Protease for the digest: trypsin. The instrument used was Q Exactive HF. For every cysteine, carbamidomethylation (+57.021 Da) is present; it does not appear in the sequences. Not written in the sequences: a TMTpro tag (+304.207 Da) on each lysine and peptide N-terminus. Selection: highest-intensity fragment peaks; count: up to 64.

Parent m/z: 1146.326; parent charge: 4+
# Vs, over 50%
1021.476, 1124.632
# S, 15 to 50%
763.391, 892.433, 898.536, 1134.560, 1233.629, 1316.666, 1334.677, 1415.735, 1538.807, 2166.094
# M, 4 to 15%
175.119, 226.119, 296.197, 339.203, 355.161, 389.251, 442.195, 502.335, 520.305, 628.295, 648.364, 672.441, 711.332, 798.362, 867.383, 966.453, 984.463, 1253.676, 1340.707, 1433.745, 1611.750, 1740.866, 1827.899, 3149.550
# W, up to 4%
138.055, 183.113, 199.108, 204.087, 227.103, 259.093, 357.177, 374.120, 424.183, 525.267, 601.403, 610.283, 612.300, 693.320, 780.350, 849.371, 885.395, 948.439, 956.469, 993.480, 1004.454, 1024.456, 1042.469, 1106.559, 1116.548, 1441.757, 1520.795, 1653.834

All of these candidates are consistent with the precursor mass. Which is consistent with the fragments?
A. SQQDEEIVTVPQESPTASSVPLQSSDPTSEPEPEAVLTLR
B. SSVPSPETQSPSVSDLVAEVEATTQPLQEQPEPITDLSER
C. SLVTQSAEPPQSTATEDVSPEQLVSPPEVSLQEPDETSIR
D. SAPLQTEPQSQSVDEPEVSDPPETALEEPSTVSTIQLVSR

Answer: A
Matching the b and y ions to the spectrum gives 25 for A, 1 for B, 2 for C and 1 for D.

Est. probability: 99%
Fragment annotation: 175.119 = y1+ | 199.108 = internal PT | 226.119 = internal PQ | 227.103 = internal EP | 259.093 = internal EE | 339.203 = internal PLQ | 355.161 = internal PQE | 357.177 = internal SPTA | 374.120 = internal DEE | 389.251 = y3+ | 442.195 = internal PQES | 502.335 = y4+ | 520.305 = b2+ | 601.403 = y5+ | 628.295 = internal PLQSSD | 648.364 = b3+ | 672.441 = y6+ | 763.391 = b4+ | 892.433 = b5+ | 898.536 = y8+ | 993.480 = a6+ | 1004.454 = b6-NH3+ | 1021.476 = b6+ | 1106.559 = a7+ | 1116.548 = b7-H2O+ | 1124.632 = y10+ | 1134.560 = b7+ | 1233.629 = b8+ | 1253.676 = y11+ | 1316.666 = b9-H2O+ | 1334.677 = b9+ | 1340.707 = y12+ | 1415.735 = b10-H2O+ | 1433.745 = b10+ | 1441.757 = y13+ | 1520.795 = y14-H2O+ | 1538.807 = y14+ | 1653.834 = y15+ | 1740.866 = y16+ | 1827.899 = y17+ | 2166.094 = y20+ | 3149.550 = y30+